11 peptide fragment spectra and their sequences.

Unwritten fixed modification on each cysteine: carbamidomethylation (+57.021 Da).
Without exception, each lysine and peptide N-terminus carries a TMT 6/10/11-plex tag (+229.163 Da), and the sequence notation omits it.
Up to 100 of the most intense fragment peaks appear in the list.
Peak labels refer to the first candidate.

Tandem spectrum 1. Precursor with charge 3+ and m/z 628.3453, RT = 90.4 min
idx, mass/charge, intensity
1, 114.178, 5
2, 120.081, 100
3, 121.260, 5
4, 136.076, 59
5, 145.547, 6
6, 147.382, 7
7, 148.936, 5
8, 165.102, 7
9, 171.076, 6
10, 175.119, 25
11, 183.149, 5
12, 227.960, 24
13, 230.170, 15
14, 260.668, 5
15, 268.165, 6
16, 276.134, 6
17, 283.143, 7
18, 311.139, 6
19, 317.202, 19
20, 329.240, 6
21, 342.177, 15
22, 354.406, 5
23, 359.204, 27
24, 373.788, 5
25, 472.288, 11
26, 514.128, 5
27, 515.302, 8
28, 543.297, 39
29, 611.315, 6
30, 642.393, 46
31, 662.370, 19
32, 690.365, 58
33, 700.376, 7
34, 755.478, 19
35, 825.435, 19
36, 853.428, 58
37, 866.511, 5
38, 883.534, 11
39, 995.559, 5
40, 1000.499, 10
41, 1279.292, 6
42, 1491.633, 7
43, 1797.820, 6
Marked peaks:
ion	m/z
y1 +R	175.119
y3 +PS	359.204
y4 +L	472.288
y6 +GL	642.393
y7 +L	755.478
y8 +Q	883.534
b1 +S	317.202
b3 +PE	543.297
b4 +F	690.365
b5 +Y	853.428
b6 +F	1000.499
y3-NH3	342.177
y8-NH3	866.511
a3	515.302
a4	662.370
a5	825.435
int FQ	276.134
int FY-CO	283.143
int FY	311.139
imm. F	120.081
imm. Y	136.076
whole tag	230.170
Match: SPEFYFQLGLLPSR
Est. probability: 99%
Lower-ranked matches: none in contention

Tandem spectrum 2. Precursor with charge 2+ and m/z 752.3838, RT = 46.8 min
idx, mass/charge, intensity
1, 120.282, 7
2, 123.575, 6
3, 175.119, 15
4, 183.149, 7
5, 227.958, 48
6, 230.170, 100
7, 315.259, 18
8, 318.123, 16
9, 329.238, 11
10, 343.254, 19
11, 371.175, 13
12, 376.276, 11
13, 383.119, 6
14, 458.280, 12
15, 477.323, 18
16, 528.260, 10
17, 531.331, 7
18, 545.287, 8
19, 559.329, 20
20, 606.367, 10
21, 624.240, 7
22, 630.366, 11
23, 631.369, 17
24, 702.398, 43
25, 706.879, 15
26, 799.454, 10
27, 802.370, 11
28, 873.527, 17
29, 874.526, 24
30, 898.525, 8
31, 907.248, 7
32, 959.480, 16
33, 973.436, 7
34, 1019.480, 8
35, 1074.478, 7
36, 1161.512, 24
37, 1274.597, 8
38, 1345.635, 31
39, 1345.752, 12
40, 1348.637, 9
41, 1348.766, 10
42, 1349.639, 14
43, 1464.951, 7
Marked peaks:
ion	m/z
y1 +R	175.119
y4 +PIC	545.287
y6 +PC	802.370
y8 +GN	973.436
y9 +T	1074.478
y10 +S	1161.512
b1 +I	343.254
b3 +ST	531.331
b5 +GN	702.398
b6 +P	799.454
b7 +C	959.480
y2-NH3	318.123
y4-NH3	528.260
a1	315.259
int CPI	371.175
whole tag	230.170
Match: ISTGNPCPICR
Est. probability: 99%
Lower-ranked matches: none in contention

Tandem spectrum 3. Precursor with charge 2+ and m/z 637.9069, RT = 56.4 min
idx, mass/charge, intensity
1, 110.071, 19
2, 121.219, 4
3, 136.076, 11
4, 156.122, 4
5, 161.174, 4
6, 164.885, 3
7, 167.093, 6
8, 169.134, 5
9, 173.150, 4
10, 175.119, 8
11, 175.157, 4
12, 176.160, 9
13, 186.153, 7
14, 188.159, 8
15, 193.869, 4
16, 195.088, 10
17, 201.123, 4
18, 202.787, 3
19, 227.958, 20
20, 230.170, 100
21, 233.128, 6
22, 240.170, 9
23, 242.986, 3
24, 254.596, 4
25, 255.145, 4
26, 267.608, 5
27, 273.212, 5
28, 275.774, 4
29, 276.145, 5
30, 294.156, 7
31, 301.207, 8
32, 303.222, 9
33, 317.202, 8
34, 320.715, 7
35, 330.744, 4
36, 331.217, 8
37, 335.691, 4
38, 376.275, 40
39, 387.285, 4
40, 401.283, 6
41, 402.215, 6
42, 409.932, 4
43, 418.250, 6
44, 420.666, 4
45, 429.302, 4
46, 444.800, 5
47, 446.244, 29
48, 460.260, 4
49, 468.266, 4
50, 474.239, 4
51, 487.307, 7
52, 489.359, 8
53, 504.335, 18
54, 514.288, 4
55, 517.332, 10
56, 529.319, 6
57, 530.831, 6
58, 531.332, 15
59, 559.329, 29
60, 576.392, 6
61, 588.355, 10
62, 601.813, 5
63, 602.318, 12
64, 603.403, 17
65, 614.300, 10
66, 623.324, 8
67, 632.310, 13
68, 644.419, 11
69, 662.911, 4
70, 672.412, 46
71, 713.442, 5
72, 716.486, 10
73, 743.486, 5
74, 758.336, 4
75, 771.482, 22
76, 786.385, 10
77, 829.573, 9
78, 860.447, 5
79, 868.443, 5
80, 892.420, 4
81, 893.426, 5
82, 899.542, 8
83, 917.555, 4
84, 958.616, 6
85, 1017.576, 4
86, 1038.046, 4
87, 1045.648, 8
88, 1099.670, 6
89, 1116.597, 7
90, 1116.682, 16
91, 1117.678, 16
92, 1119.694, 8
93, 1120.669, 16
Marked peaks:
ion	m/z
y1 +K	376.275
y2 +Q	504.335
y3 +V	603.403
y4 +L	716.486
y5 +L	829.573
y6 +E	958.616
b1 +S	317.202
b2 +E	446.244
b3 +L	559.329
b4 +L	672.412
b5 +V	771.482
b6 +Q	899.542
y2-NH3	487.307
a2	418.250
a3	531.332
a4	644.419
a5	743.486
whole tag	230.170
Match: SELLVQK
Est. probability: 99%
Lower-ranked matches: none in contention

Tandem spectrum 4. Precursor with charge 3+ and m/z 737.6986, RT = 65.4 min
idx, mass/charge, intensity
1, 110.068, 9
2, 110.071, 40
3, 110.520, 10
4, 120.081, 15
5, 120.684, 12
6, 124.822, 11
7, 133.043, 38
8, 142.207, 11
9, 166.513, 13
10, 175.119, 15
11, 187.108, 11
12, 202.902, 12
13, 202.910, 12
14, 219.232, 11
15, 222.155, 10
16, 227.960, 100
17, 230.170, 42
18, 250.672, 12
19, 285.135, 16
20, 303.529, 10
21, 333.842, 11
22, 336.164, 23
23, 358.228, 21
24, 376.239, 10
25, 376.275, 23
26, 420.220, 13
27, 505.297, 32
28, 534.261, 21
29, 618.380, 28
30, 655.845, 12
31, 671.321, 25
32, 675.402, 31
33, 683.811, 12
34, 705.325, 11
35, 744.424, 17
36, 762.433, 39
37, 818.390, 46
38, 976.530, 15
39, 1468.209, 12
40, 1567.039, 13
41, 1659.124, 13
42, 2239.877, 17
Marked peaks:
ion	m/z
y1 +R	175.119
y4 +ASS	420.220
y5 +N	534.261
y6 +H	671.321
y6(2+)	336.164
y7 +F	818.390
b1 +Q	358.228
b2 +F	505.297
b3 +L	618.380
b4 +G	675.402
b5 +S	762.433
b7 +VD	976.530
b5-H2O	744.424
int SV	187.108
int FH	285.135
imm. H	110.071
imm. F	120.081
imm. C(cam)	133.043
whole tag	230.170
Match: QFLGSVDSACVFHNASSR
Est. probability: 99%
Lower-ranked matches: none in contention

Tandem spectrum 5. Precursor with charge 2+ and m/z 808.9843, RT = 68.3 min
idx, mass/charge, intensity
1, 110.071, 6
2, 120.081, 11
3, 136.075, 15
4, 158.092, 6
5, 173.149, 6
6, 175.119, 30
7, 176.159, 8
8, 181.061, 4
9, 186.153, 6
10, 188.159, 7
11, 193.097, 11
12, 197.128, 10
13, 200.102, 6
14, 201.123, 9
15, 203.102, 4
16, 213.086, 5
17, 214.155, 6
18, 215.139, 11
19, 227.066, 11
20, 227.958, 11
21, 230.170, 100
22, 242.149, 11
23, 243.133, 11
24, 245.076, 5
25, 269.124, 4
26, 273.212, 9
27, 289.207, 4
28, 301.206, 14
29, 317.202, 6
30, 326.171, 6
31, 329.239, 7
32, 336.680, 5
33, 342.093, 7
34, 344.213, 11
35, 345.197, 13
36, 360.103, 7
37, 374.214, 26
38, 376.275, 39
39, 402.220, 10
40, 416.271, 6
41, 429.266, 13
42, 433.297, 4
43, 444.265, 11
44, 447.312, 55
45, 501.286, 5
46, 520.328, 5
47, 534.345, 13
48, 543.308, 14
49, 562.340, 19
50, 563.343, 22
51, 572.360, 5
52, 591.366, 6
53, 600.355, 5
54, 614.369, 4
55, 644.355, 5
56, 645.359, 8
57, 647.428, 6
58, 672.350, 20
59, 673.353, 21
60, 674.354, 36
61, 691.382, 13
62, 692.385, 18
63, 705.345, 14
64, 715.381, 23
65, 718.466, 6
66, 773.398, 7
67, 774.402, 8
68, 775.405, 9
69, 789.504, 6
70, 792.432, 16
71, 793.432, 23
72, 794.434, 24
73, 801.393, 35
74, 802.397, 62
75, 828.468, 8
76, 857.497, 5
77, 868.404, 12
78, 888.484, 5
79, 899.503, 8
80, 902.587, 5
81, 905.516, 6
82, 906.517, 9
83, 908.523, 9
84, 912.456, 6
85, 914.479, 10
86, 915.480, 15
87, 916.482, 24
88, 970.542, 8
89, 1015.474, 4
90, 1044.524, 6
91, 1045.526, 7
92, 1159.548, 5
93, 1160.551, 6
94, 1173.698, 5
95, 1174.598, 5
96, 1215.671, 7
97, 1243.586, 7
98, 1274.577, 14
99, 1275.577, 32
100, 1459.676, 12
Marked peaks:
ion	m/z
y1 +K	376.275
y2 +A	447.312
y3 +S	534.345
y4 +I	647.428
y5 +A	718.466
y6 +A	789.504
y7 +I	902.587
y10 +GVD	1173.698
b1 +V	329.239
b2 +D	444.265
b3 +G	501.286
b4 +V	600.355
b5 +D	715.381
b6 +I	828.468
b7 +A	899.503
b8 +A	970.542
a2	416.271
a4	572.360
whole tag	230.170
Match: VDGVDIAAISAK
Est. probability: 99%
Lower-ranked matches: none in contention

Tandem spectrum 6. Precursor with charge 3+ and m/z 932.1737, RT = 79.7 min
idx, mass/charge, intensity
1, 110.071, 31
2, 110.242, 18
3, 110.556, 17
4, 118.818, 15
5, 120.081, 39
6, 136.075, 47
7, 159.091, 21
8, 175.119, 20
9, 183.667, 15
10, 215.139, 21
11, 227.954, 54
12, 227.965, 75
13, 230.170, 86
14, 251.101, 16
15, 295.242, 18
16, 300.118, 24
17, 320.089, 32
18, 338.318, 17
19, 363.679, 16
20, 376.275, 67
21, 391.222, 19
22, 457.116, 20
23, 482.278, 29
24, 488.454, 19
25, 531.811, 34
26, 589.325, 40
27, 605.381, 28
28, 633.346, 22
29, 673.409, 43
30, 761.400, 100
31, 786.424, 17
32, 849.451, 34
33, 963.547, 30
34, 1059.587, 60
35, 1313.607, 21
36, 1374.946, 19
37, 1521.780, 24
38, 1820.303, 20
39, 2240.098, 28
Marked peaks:
ion	m/z
y1 +K	376.275
y3 +TQ	605.381
y5 +DE	849.451
y7 +PL	1059.587
b6	963.547
b6(2+)	482.278
b7(2+) +V	531.811
b11	1521.780
b11(2+)	761.400
imm. Y	136.075
whole tag	230.170
Match: RTLAYEVACLDITPLDETQK
Est. probability: 90%
Lower-ranked matches: none in contention

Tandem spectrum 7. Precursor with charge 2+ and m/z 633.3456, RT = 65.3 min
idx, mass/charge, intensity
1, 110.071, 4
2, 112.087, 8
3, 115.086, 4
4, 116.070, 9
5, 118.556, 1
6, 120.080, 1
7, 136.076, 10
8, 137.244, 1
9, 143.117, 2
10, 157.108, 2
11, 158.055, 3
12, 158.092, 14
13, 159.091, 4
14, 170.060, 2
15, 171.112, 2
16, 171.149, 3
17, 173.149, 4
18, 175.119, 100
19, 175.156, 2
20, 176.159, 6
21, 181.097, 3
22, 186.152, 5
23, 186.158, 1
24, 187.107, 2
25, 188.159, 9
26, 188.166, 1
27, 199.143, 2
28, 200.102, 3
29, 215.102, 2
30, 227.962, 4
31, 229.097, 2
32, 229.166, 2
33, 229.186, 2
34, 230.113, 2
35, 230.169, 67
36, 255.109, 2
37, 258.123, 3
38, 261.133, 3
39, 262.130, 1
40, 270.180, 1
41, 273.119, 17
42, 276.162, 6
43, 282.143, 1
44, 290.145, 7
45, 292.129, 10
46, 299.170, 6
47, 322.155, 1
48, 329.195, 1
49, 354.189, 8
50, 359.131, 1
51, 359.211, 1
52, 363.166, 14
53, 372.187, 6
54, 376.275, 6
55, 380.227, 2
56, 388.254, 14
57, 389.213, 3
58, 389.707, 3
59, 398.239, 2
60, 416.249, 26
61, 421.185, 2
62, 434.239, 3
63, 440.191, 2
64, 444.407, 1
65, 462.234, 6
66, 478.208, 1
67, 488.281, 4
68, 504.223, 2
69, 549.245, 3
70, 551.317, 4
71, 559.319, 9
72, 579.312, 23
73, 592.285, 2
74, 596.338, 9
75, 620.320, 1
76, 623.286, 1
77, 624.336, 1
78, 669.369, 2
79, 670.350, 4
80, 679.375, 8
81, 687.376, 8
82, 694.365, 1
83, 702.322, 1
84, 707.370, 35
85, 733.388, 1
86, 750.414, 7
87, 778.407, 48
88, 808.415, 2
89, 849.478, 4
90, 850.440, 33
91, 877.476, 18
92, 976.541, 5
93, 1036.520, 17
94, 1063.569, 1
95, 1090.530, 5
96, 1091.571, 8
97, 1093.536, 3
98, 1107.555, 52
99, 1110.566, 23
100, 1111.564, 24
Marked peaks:
ion	m/z
y1 +R	175.119
y2 +D	290.145
y3 +V	389.213
y4 +V	488.281
y5 +A	559.319
y6 +Q	687.376
y7 +Y	850.440
b1 +W	416.249
b2 +Y	579.312
b3 +Q	707.370
b4 +A	778.407
b5 +V	877.476
b6 +V	976.541
b7 +D	1091.571
y1-H2O	157.108
y1-NH3	158.092
y2-NH3	273.119
y3-NH3	372.187
y6-H2O	669.369
y6-NH3	670.350
a1	388.254
a2	551.317
a3	679.375
a4	750.414
a5	849.478
a7	1063.569
p-H2O(2+)	624.336
int AV-CO	143.117
int AV	171.112
int VV-CO	171.149
int VD-CO	187.107
int VV	199.143
int QA	200.102
int VD	215.102
int AVV	270.180
int YQ	292.129
int QAV	299.170
int YQA	363.166
int QAVV	398.239
int YQAV	462.234
imm. R-NH3	112.087
imm. Y	136.076
imm. W	159.091
whole tag	230.169
Match: WYQAVVDR
Est. probability: 99%
Lower-ranked matches: none in contention

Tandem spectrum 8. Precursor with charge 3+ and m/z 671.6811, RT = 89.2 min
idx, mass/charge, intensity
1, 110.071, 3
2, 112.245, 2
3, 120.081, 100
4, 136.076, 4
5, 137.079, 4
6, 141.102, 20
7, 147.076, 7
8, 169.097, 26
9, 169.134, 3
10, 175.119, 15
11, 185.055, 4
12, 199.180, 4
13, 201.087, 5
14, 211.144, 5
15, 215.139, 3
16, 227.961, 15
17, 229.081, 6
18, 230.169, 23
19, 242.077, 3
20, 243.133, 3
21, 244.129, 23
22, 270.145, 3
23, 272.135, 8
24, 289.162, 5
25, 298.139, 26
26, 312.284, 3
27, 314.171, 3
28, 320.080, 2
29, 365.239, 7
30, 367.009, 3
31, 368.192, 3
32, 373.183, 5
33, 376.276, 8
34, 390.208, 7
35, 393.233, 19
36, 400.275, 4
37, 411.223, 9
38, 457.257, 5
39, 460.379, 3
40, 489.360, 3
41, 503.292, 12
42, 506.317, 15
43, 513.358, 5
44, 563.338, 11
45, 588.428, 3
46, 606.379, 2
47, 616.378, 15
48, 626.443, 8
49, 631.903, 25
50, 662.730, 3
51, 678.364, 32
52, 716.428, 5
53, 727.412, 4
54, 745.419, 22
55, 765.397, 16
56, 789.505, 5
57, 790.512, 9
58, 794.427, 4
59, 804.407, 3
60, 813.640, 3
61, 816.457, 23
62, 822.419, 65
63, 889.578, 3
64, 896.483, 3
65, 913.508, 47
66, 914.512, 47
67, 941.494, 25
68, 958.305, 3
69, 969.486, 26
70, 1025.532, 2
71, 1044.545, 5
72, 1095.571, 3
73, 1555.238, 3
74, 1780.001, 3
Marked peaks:
ion	m/z
y1 +R	175.119
y2 +N	289.162
y3 +T	390.208
y4 +L	503.292
y5 +L	616.378
y6 +E	745.419
y7 +A	816.457
y8 +P	913.508
y8(2+)	457.257
y9 +M	1044.545
b1 +Y	393.233
b2 +L	506.317
b3 +G	563.338
b4 +D	678.364
b5 +S	765.397
b6 +G	822.419
b7 +F	969.486
y2-NH3	272.135
y3-NH3	373.183
y6-H2O	727.412
y8-NH3	896.483
b6-H2O	804.407
a1	365.239
a6	794.427
a7	941.494
int PA-CO	141.102
int PA	169.097
int AE	201.087
int LT	215.139
int EL	243.133
int PAE	298.139
int AEL	314.171
int PAEL	411.223
imm. F	120.081
imm. Y	136.076
whole tag	230.169
y8 13C	914.512
Match: YLGDSGFMPAELLTNR
Est. probability: 99%
Lower-ranked matches: none in contention

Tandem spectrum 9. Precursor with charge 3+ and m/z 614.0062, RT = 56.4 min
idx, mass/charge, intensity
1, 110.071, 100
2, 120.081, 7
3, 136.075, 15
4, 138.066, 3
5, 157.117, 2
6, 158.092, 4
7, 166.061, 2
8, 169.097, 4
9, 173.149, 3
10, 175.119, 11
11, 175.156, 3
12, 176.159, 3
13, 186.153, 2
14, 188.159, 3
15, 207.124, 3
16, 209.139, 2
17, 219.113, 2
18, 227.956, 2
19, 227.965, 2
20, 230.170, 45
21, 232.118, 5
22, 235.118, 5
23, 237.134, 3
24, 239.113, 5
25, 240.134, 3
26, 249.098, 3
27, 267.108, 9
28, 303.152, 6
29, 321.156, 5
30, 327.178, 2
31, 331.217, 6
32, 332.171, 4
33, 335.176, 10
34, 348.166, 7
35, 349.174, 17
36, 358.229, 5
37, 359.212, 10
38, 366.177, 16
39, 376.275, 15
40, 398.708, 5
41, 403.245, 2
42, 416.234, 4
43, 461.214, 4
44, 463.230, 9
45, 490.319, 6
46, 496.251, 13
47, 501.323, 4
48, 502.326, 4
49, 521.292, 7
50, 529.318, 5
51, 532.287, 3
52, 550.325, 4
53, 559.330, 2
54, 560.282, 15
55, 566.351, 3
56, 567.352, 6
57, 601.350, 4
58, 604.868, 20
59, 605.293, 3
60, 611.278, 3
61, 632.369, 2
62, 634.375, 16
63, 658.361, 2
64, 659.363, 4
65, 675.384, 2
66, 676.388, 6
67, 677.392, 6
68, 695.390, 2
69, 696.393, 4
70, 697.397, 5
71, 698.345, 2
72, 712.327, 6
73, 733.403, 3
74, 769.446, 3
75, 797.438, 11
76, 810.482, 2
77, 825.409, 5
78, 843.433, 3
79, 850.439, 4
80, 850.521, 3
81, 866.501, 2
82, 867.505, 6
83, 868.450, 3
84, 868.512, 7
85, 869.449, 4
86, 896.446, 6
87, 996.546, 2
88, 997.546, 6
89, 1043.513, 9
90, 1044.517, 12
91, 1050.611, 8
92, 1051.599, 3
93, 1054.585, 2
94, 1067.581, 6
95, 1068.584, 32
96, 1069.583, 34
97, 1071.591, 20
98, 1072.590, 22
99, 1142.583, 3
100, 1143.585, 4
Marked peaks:
ion	m/z
y1 +K	376.275
y2 +N	490.319
y4 +DQ	733.403
b1 +Q	358.229
b2 +Y	521.292
b3 +L	634.375
b4 +Y	797.438
y3-NH3	601.350
a4	769.446
imm. Y	136.075
whole tag	230.170
Match: QYLYPAAADQNK
Est. probability: 90%
Lower-ranked matches: none in contention

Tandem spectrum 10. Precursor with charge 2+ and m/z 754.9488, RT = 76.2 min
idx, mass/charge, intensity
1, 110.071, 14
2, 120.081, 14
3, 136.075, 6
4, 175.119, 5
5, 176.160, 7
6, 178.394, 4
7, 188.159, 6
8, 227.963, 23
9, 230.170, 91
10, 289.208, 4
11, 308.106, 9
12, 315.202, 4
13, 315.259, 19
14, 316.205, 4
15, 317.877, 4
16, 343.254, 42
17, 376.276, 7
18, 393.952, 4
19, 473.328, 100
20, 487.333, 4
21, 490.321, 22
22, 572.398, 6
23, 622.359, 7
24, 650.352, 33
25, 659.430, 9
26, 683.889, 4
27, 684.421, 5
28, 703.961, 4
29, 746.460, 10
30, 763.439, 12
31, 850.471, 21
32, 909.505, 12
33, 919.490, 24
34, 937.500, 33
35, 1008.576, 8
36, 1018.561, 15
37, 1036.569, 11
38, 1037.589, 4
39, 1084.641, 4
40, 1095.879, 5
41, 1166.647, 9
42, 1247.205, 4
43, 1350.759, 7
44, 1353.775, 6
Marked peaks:
ion	m/z
y1 +K	376.276
y2 +P	473.328
y3 +V	572.398
y4 +S	659.430
y5 +S	746.460
y8 +FCL	1166.647
b1 +I	343.254
b2 +F	490.321
b3 +C	650.352
b4 +L	763.439
b5 +S	850.471
b6 +S	937.500
b7 +V	1036.569
b6-H2O	919.490
b7-H2O	1018.561
a1	315.259
a3	622.359
a6	909.505
a7	1008.576
int FC	308.106
imm. F	120.081
whole tag	230.170
Match: IFCLSSVPK
Est. probability: 99%
Lower-ranked matches: none in contention

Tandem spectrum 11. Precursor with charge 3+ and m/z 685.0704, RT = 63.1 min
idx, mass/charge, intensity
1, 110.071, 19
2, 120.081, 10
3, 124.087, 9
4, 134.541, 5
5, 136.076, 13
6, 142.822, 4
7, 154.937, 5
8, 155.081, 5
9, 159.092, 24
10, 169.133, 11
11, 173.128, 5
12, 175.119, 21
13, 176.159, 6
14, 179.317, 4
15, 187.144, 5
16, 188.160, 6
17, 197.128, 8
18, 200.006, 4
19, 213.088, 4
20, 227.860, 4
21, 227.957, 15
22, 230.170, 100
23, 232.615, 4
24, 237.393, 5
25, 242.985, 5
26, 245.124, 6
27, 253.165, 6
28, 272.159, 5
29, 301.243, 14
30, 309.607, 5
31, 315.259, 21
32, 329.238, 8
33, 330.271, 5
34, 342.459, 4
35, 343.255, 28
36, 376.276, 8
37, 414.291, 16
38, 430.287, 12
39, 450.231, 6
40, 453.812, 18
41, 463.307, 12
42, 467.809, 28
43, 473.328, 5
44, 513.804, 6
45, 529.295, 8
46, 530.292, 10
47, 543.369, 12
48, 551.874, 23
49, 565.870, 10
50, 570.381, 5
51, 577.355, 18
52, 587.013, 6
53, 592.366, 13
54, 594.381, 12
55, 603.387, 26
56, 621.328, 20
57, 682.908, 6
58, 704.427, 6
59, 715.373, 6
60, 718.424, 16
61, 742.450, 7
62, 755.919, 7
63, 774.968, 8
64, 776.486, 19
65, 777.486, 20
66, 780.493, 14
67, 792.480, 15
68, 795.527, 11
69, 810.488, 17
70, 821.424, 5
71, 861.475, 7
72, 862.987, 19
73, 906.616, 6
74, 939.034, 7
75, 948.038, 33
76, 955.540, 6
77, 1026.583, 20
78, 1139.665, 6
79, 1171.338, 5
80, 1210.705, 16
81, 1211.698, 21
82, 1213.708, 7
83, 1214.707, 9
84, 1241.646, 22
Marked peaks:
ion	m/z
y1 +R	175.119
y9	861.475
y13	1241.646
y13(2+)	621.328
y15(2+) +IR	755.919
y17(2+) +TL	862.987
b1 +V	329.238
b2 +T	430.287
b3 +L	543.369
b11(2+)	682.908
b12(2+) +A	718.424
b13(2+) +I	774.968
b14(2+) +A	810.488
y2-NH3	245.124
b5-NH3	795.527
a1	301.243
whole tag	230.170
Match: VTLIRPPGEATAIATASR
Est. probability: 99%
Lower-ranked matches: none in contention

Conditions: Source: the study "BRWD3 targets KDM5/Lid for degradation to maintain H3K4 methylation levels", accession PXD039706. Species: Drosophila melanogaster. Conditions of this sample: material: embryos; time: 18-24 h after egg laying; extract: anti-HA immunoprecipitation; mixed conditions: BRWD3-HA IP and Oregon-R control IP, 3 replicates each. The enzyme used for digestion was trypsin. Fragmentation: HCD; instrument: Orbitrap Fusion.